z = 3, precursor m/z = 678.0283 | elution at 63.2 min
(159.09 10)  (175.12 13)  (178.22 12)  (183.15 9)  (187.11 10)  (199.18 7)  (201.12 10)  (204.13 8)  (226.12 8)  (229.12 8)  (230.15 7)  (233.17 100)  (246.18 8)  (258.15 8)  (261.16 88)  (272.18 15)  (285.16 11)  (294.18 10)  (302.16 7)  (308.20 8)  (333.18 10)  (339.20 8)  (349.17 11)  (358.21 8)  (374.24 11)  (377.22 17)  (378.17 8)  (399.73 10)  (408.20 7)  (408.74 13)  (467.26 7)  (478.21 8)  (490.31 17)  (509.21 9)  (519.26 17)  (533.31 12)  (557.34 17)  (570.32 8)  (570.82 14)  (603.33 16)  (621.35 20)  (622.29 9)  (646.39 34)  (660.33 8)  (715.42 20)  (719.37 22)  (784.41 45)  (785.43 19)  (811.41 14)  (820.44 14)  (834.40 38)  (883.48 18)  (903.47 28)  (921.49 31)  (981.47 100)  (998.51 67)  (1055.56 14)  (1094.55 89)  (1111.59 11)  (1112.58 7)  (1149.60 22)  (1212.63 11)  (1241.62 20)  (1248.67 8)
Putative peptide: LPQPPIC(pam)TIDVYMIMVK (0.90)
Molecular formula: C93H154N20O24S3
Calculated monoisotopic mass: 2031.0607 Da
Matched intensity: 35%
Bonds covered: 12 of 16
Observed mass: 2031.063 Da
Labelled peaks: 998.51 -> y8, 784.41 -> y6, 646.39 -> b6, 921.49 -> b8, 903.47 -> b8-H2O, 1149.60 -> b10, 621.35 -> y5, 883.48 -> y7, 377.22 -> y3, 490.31 -> y4, 820.44 -> b7, 533.31 -> b5, 1111.59 -> y9, 1212.63 -> y10, 201.12 -> int(ID-CO), 183.15 -> a2, 509.21 -> int(DVYM), 308.20 -> int(PPI), 378.17 -> int(DVY), 339.20 -> b3, 246.18 -> y2, 229.12 -> int(ID), 226.12 -> int(PQ), 1248.67 -> b11, 408.20 -> int(YMI)

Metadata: Sampled organism(s): Homo sapiens. Flag immunoprecipitation-mass spectrometry was used to find proteins that interact with CDK4, seeking deubiquitinases that control CDK4 stability. HEK-293T cells were transfected with Flag-tagged CDK4 or an empty Flag vector and the anti-Flag pull-downs were compared. The sample: strain: HEK-293T; material: cells; genotype: Flag-CDK4 overexpression; treatment: anti-Flag immunoprecipitation; time: 48 h after transfection; extract: Flag M2-agarose pull-down, SDS-PAGE. Protease used: trypsin. Instrument: Orbitrap Fusion Lumos; fragmentation: HCD.